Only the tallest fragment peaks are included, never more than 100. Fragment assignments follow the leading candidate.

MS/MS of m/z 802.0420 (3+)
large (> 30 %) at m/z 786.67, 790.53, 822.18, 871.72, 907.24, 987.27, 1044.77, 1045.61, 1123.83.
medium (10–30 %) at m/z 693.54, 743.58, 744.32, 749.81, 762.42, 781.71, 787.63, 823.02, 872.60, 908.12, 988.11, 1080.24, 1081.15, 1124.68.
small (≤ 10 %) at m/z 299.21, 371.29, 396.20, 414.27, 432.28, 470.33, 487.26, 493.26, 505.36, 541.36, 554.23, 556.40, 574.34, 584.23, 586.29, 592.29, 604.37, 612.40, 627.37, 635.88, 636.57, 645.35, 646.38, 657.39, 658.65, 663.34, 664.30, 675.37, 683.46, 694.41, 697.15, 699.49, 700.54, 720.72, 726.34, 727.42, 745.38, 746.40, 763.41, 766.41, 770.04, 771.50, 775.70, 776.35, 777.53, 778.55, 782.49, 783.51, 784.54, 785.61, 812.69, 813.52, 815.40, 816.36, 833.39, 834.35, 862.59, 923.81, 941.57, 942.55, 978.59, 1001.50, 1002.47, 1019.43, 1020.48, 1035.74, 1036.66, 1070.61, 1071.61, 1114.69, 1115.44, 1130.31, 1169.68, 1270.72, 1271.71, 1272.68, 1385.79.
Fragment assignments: 371.29 is y3 | 470.33 is y4 | 541.36 is y5 | 612.40 is y6 | 699.49 is y7 | 812.69 is y8 | 941.57 is y9 | 1070.61 is y10 | 1169.68 is y11 | 1270.72 is y12 | 635.88 is y12^2+ | 1385.79 is y13 | 693.54 is y13^2+ | 786.67 is y14^2+ | 822.18 is y15^2+ | 871.72 is y16^2+ | 907.24 is y17^2+ | 987.27 is y18^2+ | 1044.77 is y19^2+ | 1080.24 is y20^2+ | 1123.83 is y21^2+ | 749.81 is y21^3+ | 432.28 is b5 | 592.29 is b6 | 663.34 is b7 | 762.42 is b8 | 833.39 is b9 | 1019.43 is b10 | 743.58 is y21-H2O^3+ | 299.21 is b4-H2O | 414.27 is b5-H2O | 574.34 is b6-H2O | 645.35 is b7-H2O | 744.32 is b8-H2O | 815.40 is b9-H2O | 1001.50 is b10-H2O | 646.38 is b7-H2O isotope | 664.30 is b7 isotope | 700.54 is y7 isotope | 745.38 is b8-H2O isotope | 763.41 is b8 isotope | 813.52 is y8 isotope | 816.36 is b9-H2O isotope | 834.35 is b9 isotope | 942.55 is y9 isotope | 1002.47 is b10-H2O isotope | 1020.48 is b10 isotope | 1071.61 is y10 isotope | 1271.71 is y12 isotope
Proposed peptide: GTSADC(cam)AVAWDTVEELSAAVSHK
Est. probability: 99%
Mods: carbamidomethylation on C6
Calculated monoisotopic mass: 2403.1013 Da
Mass error: +1.2 ppm
Bond coverage: 19 of 22
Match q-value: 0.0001
Residues the ladder does not order: G1-T2, S21-K23

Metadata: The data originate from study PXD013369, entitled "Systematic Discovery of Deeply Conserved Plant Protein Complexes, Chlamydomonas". Organism: Chlamydomonas reinhardtii. Digestion of the proteins employed trypsin. Fragmented using CID. Low-resolution MS/MS; allow 0.5 m/z on fragment masses.